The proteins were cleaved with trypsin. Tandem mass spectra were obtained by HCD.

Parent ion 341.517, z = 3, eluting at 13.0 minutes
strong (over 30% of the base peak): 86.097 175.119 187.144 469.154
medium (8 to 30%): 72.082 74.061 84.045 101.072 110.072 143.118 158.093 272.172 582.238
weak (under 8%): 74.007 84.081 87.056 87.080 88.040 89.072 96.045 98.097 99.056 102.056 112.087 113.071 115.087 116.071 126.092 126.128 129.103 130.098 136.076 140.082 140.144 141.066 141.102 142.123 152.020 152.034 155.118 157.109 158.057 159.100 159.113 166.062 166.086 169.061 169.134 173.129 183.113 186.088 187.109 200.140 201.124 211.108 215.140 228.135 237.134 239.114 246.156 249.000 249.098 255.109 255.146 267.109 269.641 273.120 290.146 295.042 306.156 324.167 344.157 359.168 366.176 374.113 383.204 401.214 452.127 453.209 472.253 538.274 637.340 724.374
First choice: ANISVHEPR
Confidence: 99%
Formula: C43H71N15O14 | Backbone bonds with an ion: 7 of 8 | Order not shown by the fragments: A1-N2
Fragment assignments: y1 at 175.119, imm L/I at 86.097, y2 at 272.172, imm H at 110.072, imm E-H2O at 84.045, a2 at 158.093, imm V at 72.082, y4 at 538.274, y4 2+ at 269.641, imm R-NH3 at 112.087, b2-NH3 at 169.061, y3 at 401.214, y6 at 724.374, b2 at 186.088, y2-NH3 at 255.146, imm N at 87.056, SVH internal at 324.167, y5 at 637.340, VHE internal at 366.176, SVH-H2O internal at 306.156, imm E at 102.056, SVHE internal at 453.209, y1-H2O at 157.109, y3-H2O at 383.204